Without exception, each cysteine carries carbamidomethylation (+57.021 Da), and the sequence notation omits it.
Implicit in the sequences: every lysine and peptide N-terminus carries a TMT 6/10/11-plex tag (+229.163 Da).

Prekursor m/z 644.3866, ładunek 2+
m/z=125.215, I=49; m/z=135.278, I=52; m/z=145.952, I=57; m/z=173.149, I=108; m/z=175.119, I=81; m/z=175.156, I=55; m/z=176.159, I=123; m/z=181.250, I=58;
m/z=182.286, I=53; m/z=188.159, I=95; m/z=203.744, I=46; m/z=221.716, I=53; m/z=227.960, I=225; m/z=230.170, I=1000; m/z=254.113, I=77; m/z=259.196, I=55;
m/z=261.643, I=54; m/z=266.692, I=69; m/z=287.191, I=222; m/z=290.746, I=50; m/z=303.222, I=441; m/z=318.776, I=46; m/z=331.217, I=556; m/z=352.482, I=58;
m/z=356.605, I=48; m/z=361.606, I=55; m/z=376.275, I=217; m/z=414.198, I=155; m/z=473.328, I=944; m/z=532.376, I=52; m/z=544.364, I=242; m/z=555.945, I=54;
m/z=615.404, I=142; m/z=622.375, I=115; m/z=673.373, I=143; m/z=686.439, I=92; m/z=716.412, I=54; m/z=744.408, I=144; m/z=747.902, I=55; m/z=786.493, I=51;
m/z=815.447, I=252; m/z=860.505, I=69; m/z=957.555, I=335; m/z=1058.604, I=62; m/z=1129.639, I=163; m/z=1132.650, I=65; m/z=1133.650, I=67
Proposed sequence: TPSSAAAPK
P(correct): 99%
Modified residues: only the fixed ones | Chemical formula: C51[13C]8H100N12[15N]2O17 | Monoisotopic mass: 1286.7600 Da | Intensity explained: 66% | Cleavages seen: 7 of 8 | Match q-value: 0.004 | Species: Drosophila melanogaster | Precursor neutral mass: 1286.759 Da | Order not shown by the fragments: none
Annotation: 376.28 is y1, 473.33 is y2, 544.36 is y3, 615.40 is y4, 686.44 is y5, 860.51 is y7, 957.56 is y8, 331.22 is b1, 673.37 is b5, 744.41 is b6, 815.45 is b7, 303.22 is a1, 716.41 is a6, 414.20 is int. PSSAA, 230.17 is cleaved tag

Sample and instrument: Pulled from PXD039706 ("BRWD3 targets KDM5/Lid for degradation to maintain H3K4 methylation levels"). Sample source (organism): Drosophila melanogaster. Recorded for this sample: material: embryos; time: 18-24 h after egg laying; extract: anti-HA immunoprecipitation; mixed conditions: BRWD3-HA IP and Oregon-R control IP, 3 replicates each. Digestion: trypsin. Instrument used: Orbitrap Fusion. Fragmentation used: HCD.